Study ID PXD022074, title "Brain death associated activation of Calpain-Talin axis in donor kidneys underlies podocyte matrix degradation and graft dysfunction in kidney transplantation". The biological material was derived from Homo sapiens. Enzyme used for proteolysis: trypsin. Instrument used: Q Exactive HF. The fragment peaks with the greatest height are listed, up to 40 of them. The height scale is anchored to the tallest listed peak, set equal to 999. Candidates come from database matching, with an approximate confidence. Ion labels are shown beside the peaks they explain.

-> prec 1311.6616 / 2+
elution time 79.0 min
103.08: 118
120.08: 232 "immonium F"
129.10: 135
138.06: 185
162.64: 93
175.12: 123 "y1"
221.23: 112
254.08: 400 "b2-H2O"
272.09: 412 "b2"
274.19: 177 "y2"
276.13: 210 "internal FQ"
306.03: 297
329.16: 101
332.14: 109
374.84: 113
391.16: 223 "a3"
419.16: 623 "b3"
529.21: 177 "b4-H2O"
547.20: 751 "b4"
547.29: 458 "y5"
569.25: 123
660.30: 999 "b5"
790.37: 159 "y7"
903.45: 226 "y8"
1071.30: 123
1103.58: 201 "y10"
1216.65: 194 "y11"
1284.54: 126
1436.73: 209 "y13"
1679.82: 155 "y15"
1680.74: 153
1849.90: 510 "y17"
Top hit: (+42.01)-NDFQLIGIQDGYLSLLQDSGEVR (prob. 90%)
Modifications: acetylation on the N-terminus; Formula: C115H180N30O40; Calculated mass: 2621.2973 Da; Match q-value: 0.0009; Organism: Homo sapiens; Observed mass: 2621.309 Da; Residues whose order the peaks leave open: N1-D2, G7-I8, Q9-D10, G11-Y12, S14-L15, Q17-D18, S19-E21